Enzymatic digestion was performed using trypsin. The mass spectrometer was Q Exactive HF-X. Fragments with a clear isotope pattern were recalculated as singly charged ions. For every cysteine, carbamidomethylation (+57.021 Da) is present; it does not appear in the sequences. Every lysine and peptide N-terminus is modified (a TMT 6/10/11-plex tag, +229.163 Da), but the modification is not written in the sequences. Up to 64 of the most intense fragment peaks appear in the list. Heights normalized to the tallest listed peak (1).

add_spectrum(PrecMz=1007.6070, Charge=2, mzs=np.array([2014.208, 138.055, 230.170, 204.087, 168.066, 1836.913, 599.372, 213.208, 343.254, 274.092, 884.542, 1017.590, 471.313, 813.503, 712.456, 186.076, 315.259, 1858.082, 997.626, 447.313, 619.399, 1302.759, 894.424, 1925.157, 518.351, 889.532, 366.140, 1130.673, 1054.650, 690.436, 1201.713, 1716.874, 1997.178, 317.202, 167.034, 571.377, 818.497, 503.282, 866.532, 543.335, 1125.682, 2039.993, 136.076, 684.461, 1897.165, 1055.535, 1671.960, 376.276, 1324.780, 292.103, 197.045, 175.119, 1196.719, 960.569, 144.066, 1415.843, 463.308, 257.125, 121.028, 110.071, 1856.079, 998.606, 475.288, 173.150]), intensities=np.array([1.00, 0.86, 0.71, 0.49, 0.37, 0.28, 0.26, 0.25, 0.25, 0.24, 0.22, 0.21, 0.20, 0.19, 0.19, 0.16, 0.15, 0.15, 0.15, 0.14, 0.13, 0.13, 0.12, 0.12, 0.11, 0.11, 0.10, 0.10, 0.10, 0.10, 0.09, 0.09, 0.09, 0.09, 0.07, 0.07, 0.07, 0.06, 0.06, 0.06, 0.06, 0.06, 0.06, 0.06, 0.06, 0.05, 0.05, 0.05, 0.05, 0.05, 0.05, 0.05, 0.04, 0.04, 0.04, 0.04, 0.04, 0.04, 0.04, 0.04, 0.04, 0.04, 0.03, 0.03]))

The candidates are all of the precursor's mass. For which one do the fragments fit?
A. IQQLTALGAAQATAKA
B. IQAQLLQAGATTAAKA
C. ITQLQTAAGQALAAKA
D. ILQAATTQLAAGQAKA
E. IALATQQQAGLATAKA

Option: A; peptide: IQQLTALGAAQATAKA.

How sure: confident
Ion assignments: tag ion (230.17), a1 (315.26), b1 (343.25), y2 (447.31), b2 (471.31), y3 (518.35), a3 (571.38), b3 (599.37), y4 (619.40), a4 (684.46), y5 (690.44), b4 (712.46), b5 (813.50), y6 (818.50), b6-H2O (866.53), b6 (884.54), y7 (889.53), y8 (960.57), b7 (997.63), precursor-H2O^2+ (998.61), y9 (1017.59), b8 (1054.65), b9 (1125.68), y10 (1130.67), b10 (1196.72), y11 (1201.71), y12 (1302.76), b11 (1324.78), y13 (1415.84), y15 (1671.96), a15 (1897.17), b15 (1925.16), precursor (2014.21)